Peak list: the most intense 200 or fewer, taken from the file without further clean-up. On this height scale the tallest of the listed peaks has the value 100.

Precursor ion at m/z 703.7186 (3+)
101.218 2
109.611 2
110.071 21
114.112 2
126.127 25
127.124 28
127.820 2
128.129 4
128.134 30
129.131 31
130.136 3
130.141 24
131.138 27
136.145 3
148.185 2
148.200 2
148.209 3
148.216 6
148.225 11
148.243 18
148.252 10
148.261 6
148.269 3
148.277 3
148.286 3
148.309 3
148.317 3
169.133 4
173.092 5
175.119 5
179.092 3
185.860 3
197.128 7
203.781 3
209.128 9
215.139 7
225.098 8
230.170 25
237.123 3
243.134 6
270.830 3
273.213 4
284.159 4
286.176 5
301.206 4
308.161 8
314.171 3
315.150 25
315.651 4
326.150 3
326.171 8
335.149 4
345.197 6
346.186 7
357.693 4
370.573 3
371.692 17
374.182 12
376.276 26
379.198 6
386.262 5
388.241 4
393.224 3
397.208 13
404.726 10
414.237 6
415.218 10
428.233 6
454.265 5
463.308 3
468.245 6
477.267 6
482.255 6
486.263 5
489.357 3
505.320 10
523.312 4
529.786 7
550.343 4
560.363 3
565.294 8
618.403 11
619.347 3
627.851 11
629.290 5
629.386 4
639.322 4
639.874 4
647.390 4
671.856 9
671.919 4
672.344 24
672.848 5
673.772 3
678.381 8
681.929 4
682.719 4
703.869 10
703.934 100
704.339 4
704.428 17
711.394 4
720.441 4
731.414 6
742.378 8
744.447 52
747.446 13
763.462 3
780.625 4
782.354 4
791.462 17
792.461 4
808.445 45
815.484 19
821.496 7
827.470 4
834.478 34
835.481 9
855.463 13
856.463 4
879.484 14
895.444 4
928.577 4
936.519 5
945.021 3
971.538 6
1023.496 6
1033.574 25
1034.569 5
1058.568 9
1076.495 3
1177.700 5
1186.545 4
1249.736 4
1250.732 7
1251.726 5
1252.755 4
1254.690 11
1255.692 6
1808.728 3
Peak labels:
376.28 y1 +K(+229.16)
505.32 y2 +E
618.40 y3 +L
747.45 y4 +E
834.48 y5 +S
971.54 y6 +H
1058.57 y7 +S
529.79 y7++
1254.69 y9 +PV
627.85 y9++
345.20 b1 +(+229.16)-D
482.26 b2 +H
629.29 b3 +M(+15.99)
315.15 b3++
742.38 b4 +L
371.69 b4++
855.46 b5 +I
428.23 b5++
477.27 y6-H2O++
565.29 b3-CH4SO
678.38 b4-CH4SO
791.46 b5-CH4SO
1033.57 b7-H2O
454.27 a2
827.47 a5
284.16 int. PVS
110.07 H immonium
230.17 intact tag
126.13 reporter ion
127.12 reporter ion
128.13 reporter ion
128.13 reporter ion
129.13 reporter ion
130.14 reporter ion
130.14 reporter ion
131.14 reporter ion
315.65 b3++ 13C
792.46 b5-CH4SO 13C
835.48 y5 13C
856.46 b5 13C
1034.57 b7-H2O 13C
1255.69 y9 13C
Assignment: (+229.16)-DHM(+15.99)LIPVSHSELEK(+229.16) (very high, 99%)
Modifications: a TMT 6/10/11-plex tag on the N-terminus, oxidation on M3 and a TMT 6/10/11-plex tag on K14 | Calculated mass: 2108.1342 Da | Mass error: -0.1 ppm | Intensity explained: 43% | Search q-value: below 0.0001 | Precursor neutral mass: 2108.134 Da

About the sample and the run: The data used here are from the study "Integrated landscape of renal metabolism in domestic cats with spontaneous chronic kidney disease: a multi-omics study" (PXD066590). This one is from Felis catus. The sample: material: kidney cortex. Protease used: trypsin. Tandem mass spectra were obtained on Orbitrap Fusion Lumos.